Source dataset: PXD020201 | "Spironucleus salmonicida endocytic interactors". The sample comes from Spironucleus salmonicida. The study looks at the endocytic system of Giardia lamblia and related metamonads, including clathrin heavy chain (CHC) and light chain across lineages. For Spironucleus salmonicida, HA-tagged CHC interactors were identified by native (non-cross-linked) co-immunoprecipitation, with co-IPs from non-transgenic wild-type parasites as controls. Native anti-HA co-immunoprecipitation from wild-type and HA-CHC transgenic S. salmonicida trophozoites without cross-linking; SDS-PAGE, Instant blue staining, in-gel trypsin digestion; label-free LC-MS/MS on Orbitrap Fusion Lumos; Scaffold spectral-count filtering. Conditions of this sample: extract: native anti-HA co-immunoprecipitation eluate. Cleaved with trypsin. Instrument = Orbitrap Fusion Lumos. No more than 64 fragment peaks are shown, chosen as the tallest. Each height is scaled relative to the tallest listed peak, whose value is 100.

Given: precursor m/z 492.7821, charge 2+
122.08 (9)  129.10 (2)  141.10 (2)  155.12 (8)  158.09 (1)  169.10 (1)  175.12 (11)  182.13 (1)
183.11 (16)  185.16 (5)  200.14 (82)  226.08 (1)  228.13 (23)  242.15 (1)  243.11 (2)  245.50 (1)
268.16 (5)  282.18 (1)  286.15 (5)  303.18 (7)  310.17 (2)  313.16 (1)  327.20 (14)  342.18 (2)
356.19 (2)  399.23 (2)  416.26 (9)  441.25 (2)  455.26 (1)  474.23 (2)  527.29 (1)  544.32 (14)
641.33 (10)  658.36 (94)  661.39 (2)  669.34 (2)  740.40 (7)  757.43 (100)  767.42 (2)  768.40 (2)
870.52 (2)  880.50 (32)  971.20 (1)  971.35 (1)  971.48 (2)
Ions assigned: 158.09 y(1)-NH3 | 175.12 y(1) | 200.14 a(2) | 228.13 b(2) | 242.15 int(QL) | 243.11 int(NQ) | 286.15 y(2)-NH3 | 303.18 y(2) | 310.17 b(3)-NH3 | 327.20 b(3) | 342.18 int(VNQ) | 356.19 int(NQL) | 399.23 y(3)-NH3 | 416.26 y(3) | 455.26 int(LVNQ) | 527.29 y(4)-NH3 | 544.32 y(4) | 641.33 y(5)-NH3 | 658.36 y(5) | 740.40 y(6)-NH3 | 757.43 y(6) | 870.52 y(7)
What it could be:
1. NLVNQLQR (very high, 99%)
Calculated mass: 983.5512 Da
Mass error: -1.6 ppm
Matched intensity: 80%
Bond coverage: 7 of 7
Source protein: Coiled-coil protein (SS50377_13614, V6LRQ0)
Protein's organism: Spironucleus salmonicida
Observed mass: 983.550 Da
Stretches of unproven order: none